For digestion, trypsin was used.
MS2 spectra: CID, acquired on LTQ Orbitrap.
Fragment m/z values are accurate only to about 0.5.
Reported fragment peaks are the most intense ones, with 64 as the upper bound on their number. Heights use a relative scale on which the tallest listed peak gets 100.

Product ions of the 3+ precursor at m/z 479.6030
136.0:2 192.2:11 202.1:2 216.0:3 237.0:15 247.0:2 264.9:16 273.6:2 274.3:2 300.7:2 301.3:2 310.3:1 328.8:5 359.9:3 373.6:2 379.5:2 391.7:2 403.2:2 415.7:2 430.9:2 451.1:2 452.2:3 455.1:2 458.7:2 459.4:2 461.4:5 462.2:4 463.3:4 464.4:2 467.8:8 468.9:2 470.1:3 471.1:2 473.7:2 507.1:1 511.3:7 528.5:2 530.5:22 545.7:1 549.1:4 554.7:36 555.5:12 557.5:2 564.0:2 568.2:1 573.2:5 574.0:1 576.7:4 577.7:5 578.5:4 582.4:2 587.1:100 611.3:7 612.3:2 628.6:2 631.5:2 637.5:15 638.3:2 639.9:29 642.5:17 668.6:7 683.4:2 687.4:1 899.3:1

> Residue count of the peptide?
Its length is 12 residues.

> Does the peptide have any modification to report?
The answer is no.

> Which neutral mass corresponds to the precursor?
Subtract 1.00728 from the m/z and multiply the result by 3: 1435.787 Da.

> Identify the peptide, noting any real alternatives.
1) YTLVRLNSSEVR	99%

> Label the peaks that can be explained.
237.0 a2 | 264.9 b2 | 274.3 y2 | 530.5 y9++ | 587.1 y10++ | 637.5 y11++

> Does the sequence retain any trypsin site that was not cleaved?
Total missed: 1 (after R5).

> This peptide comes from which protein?
Large ribosomal subunit protein uL2 (rplB, A0A2T5IPC1), residues 171 to 182.